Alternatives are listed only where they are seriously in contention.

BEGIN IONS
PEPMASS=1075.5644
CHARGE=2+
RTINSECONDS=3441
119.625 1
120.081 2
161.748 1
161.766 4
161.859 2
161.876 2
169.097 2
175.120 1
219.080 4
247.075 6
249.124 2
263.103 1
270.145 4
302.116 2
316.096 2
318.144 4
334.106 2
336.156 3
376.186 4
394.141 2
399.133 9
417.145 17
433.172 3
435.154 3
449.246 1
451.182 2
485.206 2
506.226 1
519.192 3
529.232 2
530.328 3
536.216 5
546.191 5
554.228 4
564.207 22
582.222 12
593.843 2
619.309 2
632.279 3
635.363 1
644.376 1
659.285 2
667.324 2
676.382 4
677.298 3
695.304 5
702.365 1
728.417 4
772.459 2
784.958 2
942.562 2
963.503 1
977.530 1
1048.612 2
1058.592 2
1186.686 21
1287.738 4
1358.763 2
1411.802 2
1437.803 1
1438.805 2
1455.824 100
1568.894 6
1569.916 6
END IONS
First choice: DMSTFIPATPFGILELLER
Reliability: almost certain, 99%
Alternatives: none in contention
Formula: C99H156N22O29S; Precursor mass error: +0.6 ppm; Intensity explained: 76%; Backbone bonds with an ion: 12 of 18; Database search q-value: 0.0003; Species: Cellulophaga lytica; Measured neutral mass: 2149.114 Da; Termini: one end was not made by the enzyme; Stretches of unproven order: D1-M2, P10-F11, G12-I13, L14-E15, L16-E18
Matched peaks: y1 (175.12) | y4 (530.33) | y6 (772.46) | y8 (942.56) | y10 (1186.69) | y10++ (593.84) | y11 (1287.74) | y11++ (644.38) | y12 (1358.76) | y13 (1455.82) | y13++ (728.42) | y14 (1568.89) | y14++ (784.96) | b2 (247.08) | b3 (334.11) | b4 (435.15) | b5 (582.22) | b6 (695.30) | y11-H2O++ (635.36) | y13-H2O (1437.80) | y13-NH3 (1438.81) | b3-H2O (316.10) | b4-H2O (417.15) | b5-H2O (564.21) | b6-H2O (677.30) | a2 (219.08) | a5 (554.23) | internal PA (169.10) | internal TF (249.12) | internal PAT (270.15) | internal STF-H2O (318.14) | internal STF (336.16) | immonium F (120.08)

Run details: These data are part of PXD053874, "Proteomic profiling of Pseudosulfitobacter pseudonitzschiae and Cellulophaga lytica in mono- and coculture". Organisms in this study: Cellulophaga lytica and Pseudosulfitobacter pseudonitzschiae. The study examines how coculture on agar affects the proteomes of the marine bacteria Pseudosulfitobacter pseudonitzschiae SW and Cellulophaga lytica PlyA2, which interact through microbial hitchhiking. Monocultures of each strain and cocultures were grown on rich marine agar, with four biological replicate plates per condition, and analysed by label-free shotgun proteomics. Conditions of this sample: material: cells from agar colonies; medium: RMAR agar (1.2% agar). Digestion of the proteins employed trypsin. Acquisition: HCD on Orbitrap Exploris 480.